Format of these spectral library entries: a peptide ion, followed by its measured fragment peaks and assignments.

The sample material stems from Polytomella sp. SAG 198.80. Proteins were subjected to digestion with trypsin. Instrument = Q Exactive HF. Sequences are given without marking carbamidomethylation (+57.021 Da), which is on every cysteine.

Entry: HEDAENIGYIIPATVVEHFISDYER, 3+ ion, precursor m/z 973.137
136.0753|11 imm(Y)
175.1188|11 y_1
267.1082|13 b_2
467.2246|37 y_3
582.2257|13 b_5
614.3145|12
669.2764|25 y_5
696.2516|65 b_6
700.3581|84
719.3936|12
747.8627|15 y_12²⁺
752.3741|14
763.3381|20
782.3643|75 y_6
790.4158|17
809.3394|59 b_7
831.9059|150 y_14²⁺
861.4594|30
866.3561|180 b_8
923.4053|19
929.4321|129 y_7
964.9784|20
982.5068|20
989.5175|19
1015.4999|22
1029.4166|233 b_9
1066.4896|167 y_8
1069.5090|23
1088.5750|25
1142.4999|237 b_10
1153.5569|33
1174.6475|77
1195.5287|134 y_9
1238.5463|31 b_11-NH3
1245.6782|108
1247.6302|150
1255.5822|163 b_11
1294.5936|188 y_10
1393.6713|42 y_11
1557.8350|54
1662.8029|999 y_14
Chance of being right: 0.99

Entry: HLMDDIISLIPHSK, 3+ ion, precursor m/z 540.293
110.0713|24 imm(H)
120.0808|61
129.1022|51 y_1-H2O
136.0757|25
147.1125|32 y_1
157.1334|19
159.0915|67
166.0614|14
171.1133|16
173.1282|29
175.1185|56
185.1644|16
187.1067|77
199.1800|25
201.1230|36
211.1441|31
215.1395|26
220.6344|15
223.1551|24 a_2
229.1177|15
235.1196|93
242.1500|25
251.1498|77 b_2
255.1456|20
260.1958|19
262.1172|18
269.1603|43
272.1718|26
285.1939|18
288.2028|25
303.9064|49
313.1865|35
327.1734|41
340.1582|22
353.1924|38 y_3-H2O
371.2036|46 y_3
381.1895|26
398.2767|30
440.2615|189
450.2447|125 y_4-H2O
468.2556|508 y_4
474.2769|83
537.3144|361
545.3188|210
594.2320|56 b_5-H2O
596.7753|58
612.2405|619 b_5
653.3393|999
656.3541|65
673.3807|67
674.8138|79
695.3550|210
697.3306|232 a_6
706.3632|88
725.3250|461 b_6
757.4127|132
767.4247|84
781.4484|235 y_7
823.4423|591
863.4955|136
937.5092|181
965.5026|620
1050.5748|185
1344.0865|168
Chance of being right: 0.99